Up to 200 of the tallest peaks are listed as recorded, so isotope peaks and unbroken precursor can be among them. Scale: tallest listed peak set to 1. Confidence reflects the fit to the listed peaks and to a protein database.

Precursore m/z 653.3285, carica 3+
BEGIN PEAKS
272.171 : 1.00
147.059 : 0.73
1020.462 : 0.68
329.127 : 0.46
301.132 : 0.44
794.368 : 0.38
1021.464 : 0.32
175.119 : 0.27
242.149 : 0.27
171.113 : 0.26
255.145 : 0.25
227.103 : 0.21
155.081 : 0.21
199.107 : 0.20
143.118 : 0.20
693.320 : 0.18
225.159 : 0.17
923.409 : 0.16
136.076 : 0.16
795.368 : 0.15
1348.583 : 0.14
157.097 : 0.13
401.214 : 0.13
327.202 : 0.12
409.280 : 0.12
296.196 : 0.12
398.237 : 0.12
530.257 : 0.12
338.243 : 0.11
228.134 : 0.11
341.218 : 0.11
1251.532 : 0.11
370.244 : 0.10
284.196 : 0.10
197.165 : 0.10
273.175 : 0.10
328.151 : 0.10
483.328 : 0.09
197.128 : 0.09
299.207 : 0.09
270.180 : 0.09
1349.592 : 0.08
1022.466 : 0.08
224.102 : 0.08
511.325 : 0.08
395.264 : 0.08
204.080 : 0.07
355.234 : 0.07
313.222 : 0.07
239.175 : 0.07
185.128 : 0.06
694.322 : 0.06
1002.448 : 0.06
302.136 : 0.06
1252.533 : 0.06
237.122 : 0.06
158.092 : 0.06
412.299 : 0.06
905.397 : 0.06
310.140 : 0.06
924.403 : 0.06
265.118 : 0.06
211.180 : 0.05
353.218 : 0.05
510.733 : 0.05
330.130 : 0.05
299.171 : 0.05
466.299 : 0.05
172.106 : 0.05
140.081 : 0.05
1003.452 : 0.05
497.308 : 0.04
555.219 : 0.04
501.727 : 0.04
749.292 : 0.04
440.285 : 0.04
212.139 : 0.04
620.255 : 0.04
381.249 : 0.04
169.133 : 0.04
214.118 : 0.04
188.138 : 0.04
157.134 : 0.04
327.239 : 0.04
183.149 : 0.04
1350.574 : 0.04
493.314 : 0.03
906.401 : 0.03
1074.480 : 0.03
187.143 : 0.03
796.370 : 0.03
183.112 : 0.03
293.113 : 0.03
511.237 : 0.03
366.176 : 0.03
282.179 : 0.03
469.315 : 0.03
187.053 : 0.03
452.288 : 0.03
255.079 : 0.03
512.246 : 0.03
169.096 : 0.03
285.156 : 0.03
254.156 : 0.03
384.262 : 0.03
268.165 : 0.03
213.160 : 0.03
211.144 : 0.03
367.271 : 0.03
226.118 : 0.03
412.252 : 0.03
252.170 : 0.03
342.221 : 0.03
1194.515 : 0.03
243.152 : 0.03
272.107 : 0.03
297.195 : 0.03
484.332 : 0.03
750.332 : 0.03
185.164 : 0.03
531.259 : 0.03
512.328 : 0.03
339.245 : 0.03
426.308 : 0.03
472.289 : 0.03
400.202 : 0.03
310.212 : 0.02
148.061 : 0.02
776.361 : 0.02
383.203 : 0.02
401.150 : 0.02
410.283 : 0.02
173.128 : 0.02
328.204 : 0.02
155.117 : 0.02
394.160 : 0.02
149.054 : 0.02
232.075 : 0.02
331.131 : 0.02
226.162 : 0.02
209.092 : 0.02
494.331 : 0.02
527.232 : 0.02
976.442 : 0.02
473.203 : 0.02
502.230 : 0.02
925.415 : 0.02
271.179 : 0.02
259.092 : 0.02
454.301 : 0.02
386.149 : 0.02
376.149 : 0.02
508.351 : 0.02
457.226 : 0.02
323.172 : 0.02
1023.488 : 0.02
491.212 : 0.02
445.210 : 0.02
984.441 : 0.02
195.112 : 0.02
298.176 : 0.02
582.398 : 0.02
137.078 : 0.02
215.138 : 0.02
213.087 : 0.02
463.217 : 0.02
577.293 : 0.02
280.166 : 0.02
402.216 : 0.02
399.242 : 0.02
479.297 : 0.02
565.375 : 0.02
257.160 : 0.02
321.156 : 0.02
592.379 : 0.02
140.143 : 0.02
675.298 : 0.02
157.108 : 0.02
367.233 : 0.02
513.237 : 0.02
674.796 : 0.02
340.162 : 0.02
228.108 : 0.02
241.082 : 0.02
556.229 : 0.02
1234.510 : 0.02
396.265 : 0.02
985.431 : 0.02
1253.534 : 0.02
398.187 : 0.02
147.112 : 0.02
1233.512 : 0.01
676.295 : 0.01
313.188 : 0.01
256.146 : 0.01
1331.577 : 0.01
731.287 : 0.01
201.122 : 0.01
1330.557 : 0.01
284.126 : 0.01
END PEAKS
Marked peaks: {"175.12": "y1 +R", "272.17": "y2 +P", "401.21": "y3 +E", "530.26": "y4 +E", "693.32": "y5 +Y", "794.37": "y6 +T", "923.41": "y7 +E", "1020.46": "y8 +P", "510.73": "y8^2+", "1194.52": "y9 +C[Propionamide]", "1251.53": "y10 +G", "1348.58": "y11 +P", "674.80": "y11^2+", "157.10": "b2 +GV", "270.18": "b3 +L", "327.20": "b4 +G", "440.29": "b5 +L", "511.33": "b6 +A", "157.11": "y1-H2O", "158.09": "y1-NH3", "255.15": "y2-NH3", "383.20": "y3-H2O", "512.25": "y4-H2O", "776.36": "y6-H2O", "905.40": "y7-H2O", "1002.45": "y8-H2O", "501.73": "y8-H2O^2+", "1233.51": "y10-H2O", "1234.51": "y10-NH3", "252.17": "b3-H2O", "493.31": "b6-H2O", "592.38": "b7-H2O", "299.21": "a4", "483.33": "a6", "242.15": "internal GLA", "268.17": "internal AVP", "284.20": "internal LGL", "310.14": "internal PET-H2O", "328.15": "internal PET", "329.13": "internal PGC[Propionamide]", "341.22": "internal GLAV", "355.23": "internal LGLA", "376.15": "internal ETY-H2O", "381.25": "internal LAVP", "394.16": "internal ETY", "401.15": "internal C[Propionamide]PE", "491.21": "internal PETY", "555.22": "internal PGC[Propionamide]PE", "620.26": "internal PETYE", "136.08": "immonium Y", "137.08": "immonium Y isotope", "243.15": "internal GLA isotope", "256.15": "y2-NH3 isotope", "273.18": "y2 isotope", "328.20": "b4 isotope", "330.13": "internal PGC[Propionamide] isotope", "331.13": "internal PGC[Propionamide] 2nd isotope", "342.22": "internal GLAV isotope", "402.22": "y3 isotope", "484.33": "a6 isotope", "502.23": "y8-H2O^2+ isotope", "511.24": "y8^2+ isotope", "512.33": "b6 isotope", "531.26": "y4 isotope", "675.30": "y11^2+ isotope", "694.32": "y5 isotope", "795.37": "y6 isotope", "796.37": "y6 2nd isotope", "906.40": "y7-H2O isotope", "1003.45": "y8-H2O isotope", "1021.46": "y8 isotope", "1022.47": "y8 2nd isotope", "1252.53": "y10 isotope", "1253.53": "y10 2nd isotope", "1349.59": "y11 isotope"}
Best match: GVLGLAVPGC[Propionamide]PETYEEPR 0.90
Elemental formula: C86H136N22O28S
Calculated mass: 1956.9615 Da
Matched intensity: 53%
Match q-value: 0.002
Precursor neutral mass: 1956.964 Da

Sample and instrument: The peptides come from proteins digested with trypsin. The method of fragmentation was HCD.